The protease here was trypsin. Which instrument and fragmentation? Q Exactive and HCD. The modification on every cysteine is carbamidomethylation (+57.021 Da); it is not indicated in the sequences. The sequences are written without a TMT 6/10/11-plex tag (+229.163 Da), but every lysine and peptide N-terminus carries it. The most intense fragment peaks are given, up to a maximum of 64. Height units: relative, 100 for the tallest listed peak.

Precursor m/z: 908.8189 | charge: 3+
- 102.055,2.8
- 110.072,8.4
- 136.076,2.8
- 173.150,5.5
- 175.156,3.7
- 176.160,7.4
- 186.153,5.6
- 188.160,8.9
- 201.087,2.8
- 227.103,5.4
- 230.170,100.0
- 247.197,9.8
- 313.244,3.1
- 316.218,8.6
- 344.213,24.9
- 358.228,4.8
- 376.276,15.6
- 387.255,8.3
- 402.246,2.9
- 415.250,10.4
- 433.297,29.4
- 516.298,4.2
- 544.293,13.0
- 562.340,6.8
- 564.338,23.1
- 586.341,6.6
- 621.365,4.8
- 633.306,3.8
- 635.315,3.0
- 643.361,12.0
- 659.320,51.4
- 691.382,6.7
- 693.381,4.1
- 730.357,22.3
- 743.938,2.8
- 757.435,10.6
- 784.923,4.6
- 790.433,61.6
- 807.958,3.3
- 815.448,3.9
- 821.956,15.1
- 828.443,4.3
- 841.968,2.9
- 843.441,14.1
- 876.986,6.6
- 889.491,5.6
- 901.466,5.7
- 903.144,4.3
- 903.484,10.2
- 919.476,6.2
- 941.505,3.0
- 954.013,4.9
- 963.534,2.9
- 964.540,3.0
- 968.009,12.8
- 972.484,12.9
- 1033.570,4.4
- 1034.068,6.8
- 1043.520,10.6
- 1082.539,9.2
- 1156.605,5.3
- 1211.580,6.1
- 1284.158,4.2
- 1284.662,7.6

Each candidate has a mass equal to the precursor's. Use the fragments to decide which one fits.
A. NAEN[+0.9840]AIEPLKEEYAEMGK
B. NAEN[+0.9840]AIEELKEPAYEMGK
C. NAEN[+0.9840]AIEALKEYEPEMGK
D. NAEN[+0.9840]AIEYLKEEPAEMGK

Answer: C
Matched fragment ions of the b and y series: 15 for A, 14 for B, 25 for C and 14 for D.

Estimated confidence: confident, 99%
Fragment annotation: imm E 102.055, imm Y 136.076, internal-AE 201.087, internal-EP 227.103, whole tag 230.170, a1 316.218, b1 344.213, y1 376.276, a2 387.255, b2 415.250, y2 433.297, a3 516.298, b3 544.293, y3 564.338, b4 659.320, y4 693.381, b5 730.357, b10++ 757.435, y9++ 784.923, y5 790.433, a6 815.448, b11++ 821.956, b6 843.441, y11++ 876.986, y6-H2O 901.466, parent-NH3+++ 903.144, b12++ 903.484, y6 919.476, y12++ 941.505, b13++ 968.009, b7 972.484, y14++ 1033.570, y14++ isotope 1034.068, b8 1043.520, y7 1082.539, b9 1156.605, y8 1211.580